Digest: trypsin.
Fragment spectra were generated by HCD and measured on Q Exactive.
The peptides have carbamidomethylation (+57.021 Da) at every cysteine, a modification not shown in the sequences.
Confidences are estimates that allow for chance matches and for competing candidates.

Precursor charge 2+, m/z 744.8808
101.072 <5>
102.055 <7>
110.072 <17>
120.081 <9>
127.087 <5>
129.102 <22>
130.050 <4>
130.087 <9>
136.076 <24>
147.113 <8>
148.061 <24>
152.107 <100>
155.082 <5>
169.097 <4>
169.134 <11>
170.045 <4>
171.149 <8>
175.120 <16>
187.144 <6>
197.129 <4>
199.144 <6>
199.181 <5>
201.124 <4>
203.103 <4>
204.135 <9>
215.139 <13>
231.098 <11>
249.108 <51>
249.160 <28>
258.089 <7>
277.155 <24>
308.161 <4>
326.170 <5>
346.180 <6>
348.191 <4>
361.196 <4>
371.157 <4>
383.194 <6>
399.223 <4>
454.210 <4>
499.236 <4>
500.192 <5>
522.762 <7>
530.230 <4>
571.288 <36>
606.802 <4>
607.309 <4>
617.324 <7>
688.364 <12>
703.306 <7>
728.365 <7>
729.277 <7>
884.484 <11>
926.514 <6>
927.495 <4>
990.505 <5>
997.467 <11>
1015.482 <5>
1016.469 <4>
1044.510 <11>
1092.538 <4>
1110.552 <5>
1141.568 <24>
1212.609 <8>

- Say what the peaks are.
  y1 +R	175.12
y5	617.32
y6 +A	688.36
y7 +K[Crotonyl]	884.48
y8 +C	1044.51
y8++	522.76
y9 +P	1141.57
y9++	571.29
y10 +A	1212.61
y10++	606.80
b2 +IY	277.16
b3 +A	348.19
a2	249.16
int(PCK[Crotonyl])	454.21
imm. E	102.06
imm. Y	136.08
y10++ M+1	607.31

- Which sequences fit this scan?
  IYAPCK[Crotonyl]AEELAR
Confidence in the match: high, 99%
Other possibilities: n/a

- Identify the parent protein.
  23S rRNA (guanine(745)-N(1))-methyltransferase (rlmA, P36999), residues 155 to 166.

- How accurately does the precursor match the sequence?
  Calculation gives m/z 744.8794, hence an error of +1.9 ppm.

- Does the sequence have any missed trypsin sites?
  No site was missed.

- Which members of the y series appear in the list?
  y1, y5, y6, y7, y8, y9 and y10.